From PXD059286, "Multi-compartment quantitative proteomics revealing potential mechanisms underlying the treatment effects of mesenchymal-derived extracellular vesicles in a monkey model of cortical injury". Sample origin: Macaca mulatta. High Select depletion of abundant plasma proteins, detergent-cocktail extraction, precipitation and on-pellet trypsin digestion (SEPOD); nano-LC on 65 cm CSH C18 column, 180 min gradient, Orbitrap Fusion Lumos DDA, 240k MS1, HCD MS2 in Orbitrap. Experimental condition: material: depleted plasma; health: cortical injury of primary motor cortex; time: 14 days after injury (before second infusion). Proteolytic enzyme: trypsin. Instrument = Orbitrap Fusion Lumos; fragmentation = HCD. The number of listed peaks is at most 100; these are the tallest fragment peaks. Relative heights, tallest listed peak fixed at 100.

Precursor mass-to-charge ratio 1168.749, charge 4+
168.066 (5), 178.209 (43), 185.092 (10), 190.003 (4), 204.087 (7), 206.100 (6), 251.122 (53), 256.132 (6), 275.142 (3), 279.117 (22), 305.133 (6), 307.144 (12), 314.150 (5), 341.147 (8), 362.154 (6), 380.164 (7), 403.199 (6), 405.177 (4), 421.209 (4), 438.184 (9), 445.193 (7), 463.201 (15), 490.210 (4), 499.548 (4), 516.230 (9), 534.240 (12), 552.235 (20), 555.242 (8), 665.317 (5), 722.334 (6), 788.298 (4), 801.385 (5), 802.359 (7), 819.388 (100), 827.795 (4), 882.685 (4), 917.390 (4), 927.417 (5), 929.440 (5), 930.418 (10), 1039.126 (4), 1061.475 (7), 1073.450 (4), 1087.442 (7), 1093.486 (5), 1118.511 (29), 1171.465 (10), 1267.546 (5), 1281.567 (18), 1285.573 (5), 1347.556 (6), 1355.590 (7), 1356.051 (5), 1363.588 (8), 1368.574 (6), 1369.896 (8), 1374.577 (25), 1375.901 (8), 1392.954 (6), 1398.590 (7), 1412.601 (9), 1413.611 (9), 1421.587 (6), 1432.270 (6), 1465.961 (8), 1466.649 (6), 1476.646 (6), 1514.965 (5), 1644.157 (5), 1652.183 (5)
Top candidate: MFTTAPDQVDKEDEDFQESNKMHSMNGFMYGNQPGLNMC[Carbamidomethyl]K - 90%
Monoisotopic mass: 4670.9579 Da
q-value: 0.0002
Fragment annotation: y7 at 819.39, a2 at 251.12, y10 at 1118.51, b2 at 279.12, y4 at 552.24, y11 at 1281.57, b4-H2O at 463.20, y2 at 307.14, b5-H2O at 534.24, y8-NH3 at 930.42, y12 13C at 1413.61, y12 at 1412.60, y3 at 438.18, int. PDQVD at 555.24, int. PDQ at 341.15, b3 at 380.16, y9 at 1061.48, y7-NH3 at 802.36, b3-H2O at 362.15, y6 at 722.33, y5 at 665.32, int. FTTA at 421.21, int. FQE at 405.18